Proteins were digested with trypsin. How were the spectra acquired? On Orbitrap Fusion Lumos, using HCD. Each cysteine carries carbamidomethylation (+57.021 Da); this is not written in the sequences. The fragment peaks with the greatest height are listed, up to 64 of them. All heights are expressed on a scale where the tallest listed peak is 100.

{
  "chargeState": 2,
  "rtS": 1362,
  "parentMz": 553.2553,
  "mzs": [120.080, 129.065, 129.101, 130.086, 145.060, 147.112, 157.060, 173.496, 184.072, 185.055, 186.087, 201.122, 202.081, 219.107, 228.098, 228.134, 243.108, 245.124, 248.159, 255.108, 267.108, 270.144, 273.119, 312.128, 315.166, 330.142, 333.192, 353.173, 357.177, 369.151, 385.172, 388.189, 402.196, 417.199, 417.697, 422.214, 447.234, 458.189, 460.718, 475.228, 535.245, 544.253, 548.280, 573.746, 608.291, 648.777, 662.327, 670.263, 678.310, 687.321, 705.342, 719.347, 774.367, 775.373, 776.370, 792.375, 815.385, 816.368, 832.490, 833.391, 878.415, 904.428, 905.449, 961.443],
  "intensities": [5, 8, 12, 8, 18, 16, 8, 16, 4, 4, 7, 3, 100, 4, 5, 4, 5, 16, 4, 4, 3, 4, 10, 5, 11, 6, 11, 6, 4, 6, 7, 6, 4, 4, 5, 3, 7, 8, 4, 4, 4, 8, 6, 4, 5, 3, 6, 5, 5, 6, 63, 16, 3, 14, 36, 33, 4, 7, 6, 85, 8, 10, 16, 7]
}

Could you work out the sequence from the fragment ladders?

The precursor's neutral mass is 1104.496 Da, given m/z 553.2553 and charge 2+.

y series read C-terminus first; origin at water plus a proton (19.018):
y1 147.112: +128.094 = K
y2 333.192: +186.080 = W
y3 447.234: +114.042 = N
y4 548.280: +101.046 = T
y5 662.327: +114.047 = N
y6 719.347: +57.020 = G
y7 776.370: +57.023 = G
y8 833.391: +57.021 = G
y9 904.428: +71.037 = A
y10 961.443: +57.015 = G
End of the y ladder to MH+: 144.06 = a gap that fits G + S (order open)

b ions in order from the N-terminus, measured from a proton (1.007):
b2 145.060: +144.053 = a gap that fits G + S (order open)
b3 202.081: +57.021 = G
b4 273.119: +71.038 = A
b5 330.142: +57.023 = G

Reading, N- to C-terminus: <144.053>GAGGGNTNWK (unresolved stretches are given as masses).

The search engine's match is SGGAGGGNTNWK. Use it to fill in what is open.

SG weighs 144.053, for the gap of 144.053.
Calculated mass 1104.495 Da; observed 1104.496 Da.

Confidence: near certain, 99%
Identified fragments: {"y(1)": 147.112, "y(2)": 333.192, "y(3)": 447.234, "y(4)": 548.280, "y(5)": 662.327, "y(6)": 719.347, "y(7)": 776.370, "y(8)": 833.391, "y(8)(2+)": 417.199, "y(9)": 904.428, "y(10)": 961.443, "b(2)": 145.060, "b(3)": 202.081, "b(4)": 273.119, "b(5)": 330.142, "y(1)-H2O": 129.101, "y(1)-NH3": 130.086, "y(8)-H2O": 815.385, "y(8)-NH3": 816.368, "b(3)-H2O": 184.072, "b(4)-H2O": 255.108, "b(5)-H2O": 312.128, "b(6)-H2O": 369.151, "a(4)": 245.124, "precursor-H2O(2+)": 544.253, "internal GA": 129.065, "internal GGA": 186.087, "internal GGAG": 243.108}